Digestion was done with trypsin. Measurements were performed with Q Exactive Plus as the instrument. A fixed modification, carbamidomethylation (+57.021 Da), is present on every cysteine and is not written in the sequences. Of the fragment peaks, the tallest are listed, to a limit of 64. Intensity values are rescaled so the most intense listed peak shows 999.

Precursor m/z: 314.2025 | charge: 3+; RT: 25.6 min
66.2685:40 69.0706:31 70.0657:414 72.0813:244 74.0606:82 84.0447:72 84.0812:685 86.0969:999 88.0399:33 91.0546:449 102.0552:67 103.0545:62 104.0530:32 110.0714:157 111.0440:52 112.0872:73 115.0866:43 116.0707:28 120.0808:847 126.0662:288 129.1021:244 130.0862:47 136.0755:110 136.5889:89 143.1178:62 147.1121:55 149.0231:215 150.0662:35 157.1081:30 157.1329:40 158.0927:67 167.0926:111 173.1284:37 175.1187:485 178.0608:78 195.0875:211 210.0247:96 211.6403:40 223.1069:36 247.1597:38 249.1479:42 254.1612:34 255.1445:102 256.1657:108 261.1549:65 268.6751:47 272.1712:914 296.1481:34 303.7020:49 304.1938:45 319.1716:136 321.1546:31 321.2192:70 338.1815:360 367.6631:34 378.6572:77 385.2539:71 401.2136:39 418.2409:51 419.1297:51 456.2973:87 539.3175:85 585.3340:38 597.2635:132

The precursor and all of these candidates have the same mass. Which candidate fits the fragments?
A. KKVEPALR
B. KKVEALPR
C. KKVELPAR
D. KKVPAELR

B; KKVEALPR. Matches (b and y ions) = 4 for A, 6 for B, 4 for C and 3 for D.

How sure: 0.99
Interpreted peaks: 175.1187 = y1; 272.1712 = y2; 136.5889 = y2++; 385.2539 = y3; 585.3340 = y5; 129.1021 = b2++; 157.1081 = y1-H2O; 158.0927 = y1-NH3; 254.1612 = y2-H2O; 255.1445 = y2-NH3; 539.3175 = b5-NH3; 70.0657 = immonium P; 72.0813 = immonium V; 84.0447 = immonium E-H2O; 84.0812 = immonium K-NH3; 86.0969 = immonium L/I; 102.0552 = immonium E; 112.0872 = immonium R-NH3